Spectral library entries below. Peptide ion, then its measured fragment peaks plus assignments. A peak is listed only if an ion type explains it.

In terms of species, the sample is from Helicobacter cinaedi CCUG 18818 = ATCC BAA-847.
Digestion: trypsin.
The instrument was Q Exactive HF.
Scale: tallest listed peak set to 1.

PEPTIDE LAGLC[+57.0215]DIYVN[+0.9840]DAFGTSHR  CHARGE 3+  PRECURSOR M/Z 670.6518
120.081, 0.50 "imm(F)"
133.043, 0.13 "imm(C(cam))"
136.076, 0.57 "imm(Y)"
157.134, 0.27 "a2"
175.119, 0.18 "y1"
185.129, 0.20 "b2"
231.061, 0.11 "int. N[+0.9840]D"
242.150, 0.38 "b3"
276.065, 0.33 "int. C[+57.0215]D"
389.149, 0.29 "int. LC[+57.0215]D"
399.209, 0.11 "y3"
446.171, 0.11 "int. GLC[+57.0215]D"
500.262, 0.11 "y4"
557.280, 0.68 "y5"
630.288, 0.12 "b6"
704.348, 0.38 "y6"
775.386, 0.46 "y7"
890.412, 0.29 "y8"
988.415, 0.11 "y9-NH3"
1005.438, 1.00 "y9"
1104.504, 0.38 "y10"
1267.577, 0.23 "y11"
1380.651, 0.14 "y12"
Chance of being right: 99%

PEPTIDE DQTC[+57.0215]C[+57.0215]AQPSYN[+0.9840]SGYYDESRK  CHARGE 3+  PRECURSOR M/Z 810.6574
129.102, 0.57 "y1-H2O"
133.043, 0.23 "imm(C(cam))"
136.075, 0.94 "imm(Y)"
147.112, 0.33 "y1"
185.092, 0.25 "int. PS"
227.067, 0.34 "b2-NH3"
244.093, 0.90 "b2"
262.085, 0.21 "int. TC[+57.0215]"
321.069, 0.26 "int. C[+57.0215]C[+57.0215]"
345.141, 0.22 "b3"
360.133, 0.41 "int. C[+57.0215]AQ"
390.247, 0.22 "y3"
392.106, 0.32 "int. C[+57.0215]C[+57.0215]A"
463.181, 0.33 "int. PSYN[+0.9840]"
519.287, 0.47 "y4"
520.162, 0.23 "int. C[+57.0215]C[+57.0215]AQ"
552.749, 0.29 "y9++"
634.317, 0.41 "y5"
691.793, 0.24 "y11++"
774.831, 0.22 "y13-H2O++"
783.837, 0.78 "y13++"
797.377, 0.56 "y6"
839.363, 0.30 "y14-NH3++"
1017.462, 0.47 "y8"
1104.492, 1.00 "y9"
1219.523, 0.79 "y10"
1382.578, 0.30 "y11"
1469.621, 0.23 "y12"
1566.662, 0.81 "y13"
Chance of being right: 99%

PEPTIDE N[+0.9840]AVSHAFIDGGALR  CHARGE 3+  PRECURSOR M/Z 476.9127
110.072, 0.36 "imm(H)"
120.081, 1.00 "imm(F)"
159.077, 0.60 "a2"
175.120, 0.33 "y1"
187.072, 0.17 "b2"
209.104, 0.14 "int. HA"
225.098, 0.22 "int. SH"
271.178, 0.10 "y2-NH3"
288.202, 0.14 "y2"
296.135, 0.21 "int. SHA"
306.157, 0.09 "int. VSH-H2O"
324.166, 0.12 "int. VSH"
359.239, 0.09 "y3"
395.205, 0.11 "int. AVSH"
416.261, 0.16 "y4"
473.283, 0.82 "y5"
510.232, 0.09 "b5"
581.268, 0.35 "b6"
588.310, 0.77 "y6"
701.398, 0.18 "y7"
728.337, 0.28 "b7"
848.463, 0.36 "y8"
919.496, 0.33 "y9"
Chance of being right: 95%

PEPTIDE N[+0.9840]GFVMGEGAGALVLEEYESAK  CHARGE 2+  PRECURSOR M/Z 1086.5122
120.081, 0.67 "imm(F)"
129.102, 0.06 "y1-H2O"
147.113, 0.07 "y1"
219.149, 0.13 "int. FV-CO"
244.093, 0.06 "int. GEG"
247.144, 0.12 "int. FV"
292.129, 0.30 "a3"
304.165, 0.07 "int. GFV"
305.182, 0.25 "y3"
320.124, 1.00 "b3"
391.197, 0.43 "a4"
416.214, 0.06 "y4-H2O"
419.192, 0.40 "b4"
434.224, 0.16 "y4"
522.237, 0.16 "a5"
550.232, 0.10 "b5"
597.287, 0.33 "y5"
726.330, 0.30 "y6"
855.372, 0.31 "y7"
968.457, 0.54 "y8"
1067.525, 0.35 "y9"
1180.607, 0.27 "y10"
1251.646, 0.13 "y11"
1308.668, 0.43 "y12"
1379.708, 0.13 "y13"
1436.727, 0.39 "y14"
1565.774, 0.08 "y15"
1622.791, 0.31 "y16"
1753.839, 0.15 "y17"
Chance of being right: 95%